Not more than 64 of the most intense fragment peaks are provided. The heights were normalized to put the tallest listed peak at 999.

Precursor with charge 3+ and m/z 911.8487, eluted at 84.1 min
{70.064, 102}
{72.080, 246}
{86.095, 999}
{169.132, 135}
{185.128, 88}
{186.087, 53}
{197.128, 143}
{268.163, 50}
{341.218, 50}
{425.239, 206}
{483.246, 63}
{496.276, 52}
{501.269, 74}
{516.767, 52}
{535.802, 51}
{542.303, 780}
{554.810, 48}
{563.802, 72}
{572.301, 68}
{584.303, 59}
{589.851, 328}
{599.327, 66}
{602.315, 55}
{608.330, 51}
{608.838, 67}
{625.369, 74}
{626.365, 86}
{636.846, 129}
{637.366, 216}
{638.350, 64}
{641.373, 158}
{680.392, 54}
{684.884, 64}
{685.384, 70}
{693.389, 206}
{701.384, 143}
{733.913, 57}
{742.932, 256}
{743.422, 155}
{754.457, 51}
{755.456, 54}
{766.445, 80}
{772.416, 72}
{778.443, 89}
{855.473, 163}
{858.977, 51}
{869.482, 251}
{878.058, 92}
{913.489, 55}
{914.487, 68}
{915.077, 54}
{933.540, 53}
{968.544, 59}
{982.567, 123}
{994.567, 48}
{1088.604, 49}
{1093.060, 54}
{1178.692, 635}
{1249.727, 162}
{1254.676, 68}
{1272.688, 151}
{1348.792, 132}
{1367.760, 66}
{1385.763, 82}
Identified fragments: 542.303 [y5], 641.373 [y6], 754.457 [y7], 869.482 [y8], 982.567 [y9], 1178.692 [y11], 589.851 [y11++], 1249.727 [y12], 625.369 [y12++], 1348.792 [y13], 185.128 [b2], 501.269 [b6], 602.315 [b7], 701.384 [b8], 772.416 [b9], 1272.688 [b15], 1385.763 [b16], 268.163 [b3-H2O], 584.303 [b7-H2O], 968.544 [b11-H2O], 1254.676 [b15-H2O], 1367.760 [b16-H2O], 169.132 [int(PV-CO)], 186.087 [int(GAG)], 197.128 [int(PV)], 341.218 [int(AGIV)], 425.239 [int(PVID)], 70.064 [P immonium], 72.080 [V immonium], 86.095 [L/I immonium]
Assignment: IATGSATVATITGAGIVAPVIDLVPGVNR (confidence 99%)
Modified residues: none; Elemental formula: C121H209N33O38; Monoisotopic mass: 2732.5436 Da; Error: -7.1 ppm; Intensity explained: 66%; Backbone bonds with an ion: 14 of 28

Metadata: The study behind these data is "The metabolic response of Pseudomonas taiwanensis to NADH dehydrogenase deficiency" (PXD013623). The specimen is from Pseudomonas taiwanensis. Experimental condition: strain: VLB120; material: cells. The digesting enzyme was trypsin. Spectra from 6550 iFunnel Q-TOF LC/MS.